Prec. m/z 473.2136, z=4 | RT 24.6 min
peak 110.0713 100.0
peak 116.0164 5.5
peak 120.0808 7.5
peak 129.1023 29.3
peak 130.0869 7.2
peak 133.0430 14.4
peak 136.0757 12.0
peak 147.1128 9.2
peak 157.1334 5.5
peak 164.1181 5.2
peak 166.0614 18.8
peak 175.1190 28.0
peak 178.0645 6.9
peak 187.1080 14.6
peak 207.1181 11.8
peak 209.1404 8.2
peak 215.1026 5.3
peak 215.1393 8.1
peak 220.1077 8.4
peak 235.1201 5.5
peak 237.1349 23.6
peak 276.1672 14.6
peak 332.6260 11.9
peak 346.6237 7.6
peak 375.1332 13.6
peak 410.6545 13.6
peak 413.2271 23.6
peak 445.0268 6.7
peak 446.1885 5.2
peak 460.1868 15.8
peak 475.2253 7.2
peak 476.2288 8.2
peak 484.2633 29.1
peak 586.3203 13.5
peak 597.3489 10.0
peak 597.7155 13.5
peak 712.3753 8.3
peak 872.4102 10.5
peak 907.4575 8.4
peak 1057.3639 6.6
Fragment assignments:
175.1190	y1 +R
276.1672	y2 +T
413.2271	y3 +H
207.1181	y3++
484.2633	y4 +A
597.3489	y5 +L
712.3753	y6 +D
872.4102	y7 +C[Carbamidomethyl]
237.1349	b2 +VH
460.1868	b8++
209.1404	a2
235.1201	int PH
375.1332	int VC[Carbamidomethyl]D
110.0713	imm(H)
133.0430	imm(C(cam))
Suggested sequence: VHC[Carbamidomethyl]C[Carbamidomethyl]PHGAVC[Carbamidomethyl]DLAHTR
Estimated confidence: very high, 99%
Mods: carbamidomethylation on C3, carbamidomethylation on C4 and carbamidomethylation on C10 | Elemental formula: C76H120N28O23S3 | Theoretical neutral mass: 1888.8243 Da | Precursor mass error: +0.5 ppm | Matched intensity: 56% | Bond coverage: 9 of 15 | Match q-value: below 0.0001 | Species: Oryctolagus cuniculus | Neutral mass: 1888.825 Da

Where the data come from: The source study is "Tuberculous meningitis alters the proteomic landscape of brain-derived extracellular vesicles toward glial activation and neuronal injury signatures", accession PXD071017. The origin of the sample is Oryctolagus cuniculus. The sample: material: brain-derived extracellular vesicles. Digested with trypsin. The spectra were recorded on Orbitrap Exploris 240.